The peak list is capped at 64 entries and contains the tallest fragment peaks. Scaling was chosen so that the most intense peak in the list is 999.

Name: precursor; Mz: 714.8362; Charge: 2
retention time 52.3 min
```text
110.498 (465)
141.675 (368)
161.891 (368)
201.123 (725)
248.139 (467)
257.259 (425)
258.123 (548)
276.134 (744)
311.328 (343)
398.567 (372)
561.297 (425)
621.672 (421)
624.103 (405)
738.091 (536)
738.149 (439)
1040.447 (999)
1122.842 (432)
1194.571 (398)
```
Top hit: QFIPDGTYSGSEK (60%); anything else (40%)
Precursor neutral mass: 1427.658 Da
Fragment assignments: 1040.447 y10 | 276.134 b2 +QF | 258.123 b2-H2O | 248.139 a2

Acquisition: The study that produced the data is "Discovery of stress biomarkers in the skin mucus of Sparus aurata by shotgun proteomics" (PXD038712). Biological source: Sparus aurata. Recorded for this sample: material: skin mucus; treatment: hypoxia. Protease: trypsin. MS/MS acquired on Q Exactive.